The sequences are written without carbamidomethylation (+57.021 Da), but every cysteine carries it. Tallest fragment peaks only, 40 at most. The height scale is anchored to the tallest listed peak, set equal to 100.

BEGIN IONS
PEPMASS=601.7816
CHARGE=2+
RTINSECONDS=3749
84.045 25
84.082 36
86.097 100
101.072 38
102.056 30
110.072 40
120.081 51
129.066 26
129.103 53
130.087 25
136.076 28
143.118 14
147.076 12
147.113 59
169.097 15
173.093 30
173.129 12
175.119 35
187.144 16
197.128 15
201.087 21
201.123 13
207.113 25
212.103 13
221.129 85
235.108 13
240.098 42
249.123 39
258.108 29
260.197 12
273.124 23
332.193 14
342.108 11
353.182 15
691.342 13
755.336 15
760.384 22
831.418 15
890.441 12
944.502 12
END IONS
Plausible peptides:
#1 TFAQGADAM[+15.9949]FK [fairly high]
Monoisotopic mass: 1201.5438 Da; Error: +4.1 ppm; Share of listed intensity explained: 43%; Backbone bonds with an ion: 3 of 10; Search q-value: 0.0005; Source protein: PX domain-containing protein (snx-6, D9PTP5); Protein's organism: Caenorhabditis elegans; Neutral mass: 1201.549 Da; Residues whose order the peaks leave open: T1-F2, A3-Q4, G5-F10
Fragment ions: y1 (147.11) | y7 (755.34) | b2 (249.12) | y1-H2O (129.10) | y1-NH3 (130.09) | y7-CH4SO (691.34) | y9-CH4SO (890.44) | a2 (221.13) | int ADA (258.11) | imm. Q-NH3 (84.05) | imm. K-NH3 (84.08) | imm. Q (101.07) | imm. F (120.08)

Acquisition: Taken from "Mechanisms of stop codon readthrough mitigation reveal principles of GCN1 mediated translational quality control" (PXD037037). The study covers Caenorhabditis elegans and Homo sapiens. Digest: trypsin. MS/MS on Q Exactive HF, fragmentation by HCD.